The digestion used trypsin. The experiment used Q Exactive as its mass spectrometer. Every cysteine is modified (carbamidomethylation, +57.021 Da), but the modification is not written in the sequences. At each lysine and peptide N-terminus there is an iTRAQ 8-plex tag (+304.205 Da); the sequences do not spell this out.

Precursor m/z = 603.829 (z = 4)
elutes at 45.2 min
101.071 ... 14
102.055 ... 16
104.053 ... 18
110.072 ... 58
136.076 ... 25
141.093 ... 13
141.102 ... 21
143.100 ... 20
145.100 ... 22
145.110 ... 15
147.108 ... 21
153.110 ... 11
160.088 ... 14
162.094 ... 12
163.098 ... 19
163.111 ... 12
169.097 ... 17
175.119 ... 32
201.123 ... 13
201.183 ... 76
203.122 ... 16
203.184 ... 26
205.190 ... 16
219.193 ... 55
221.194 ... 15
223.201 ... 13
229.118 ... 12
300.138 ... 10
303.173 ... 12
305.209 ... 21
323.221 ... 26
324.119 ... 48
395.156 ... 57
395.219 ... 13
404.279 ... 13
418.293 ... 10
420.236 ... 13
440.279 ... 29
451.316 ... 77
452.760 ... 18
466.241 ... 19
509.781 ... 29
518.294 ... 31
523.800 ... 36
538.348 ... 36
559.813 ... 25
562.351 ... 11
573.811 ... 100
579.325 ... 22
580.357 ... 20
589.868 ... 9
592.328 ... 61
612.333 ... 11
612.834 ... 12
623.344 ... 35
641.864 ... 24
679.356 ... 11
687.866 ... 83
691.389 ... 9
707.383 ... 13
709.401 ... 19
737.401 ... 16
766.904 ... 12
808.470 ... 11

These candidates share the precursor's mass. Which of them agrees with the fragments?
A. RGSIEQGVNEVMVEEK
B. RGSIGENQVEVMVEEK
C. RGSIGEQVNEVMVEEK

RGSIGENQVEVMVEEK (B).

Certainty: 0.99
Marked peaks: {"101.071": "imm(Q)", "102.055": "imm(E)", "104.053": "imm(M)", "305.209": "whole tag", "451.316": "y1+", "452.760": "b6++", "509.781": "b7++", "562.351": "y2-H2O+", "573.811": "b8++", "580.357": "y2+", "623.344": "b9++", "679.356": "b10-NH3++", "687.866": "b10++", "691.389": "y3-H2O+", "709.401": "y3+", "737.401": "b11++", "808.470": "y4+"}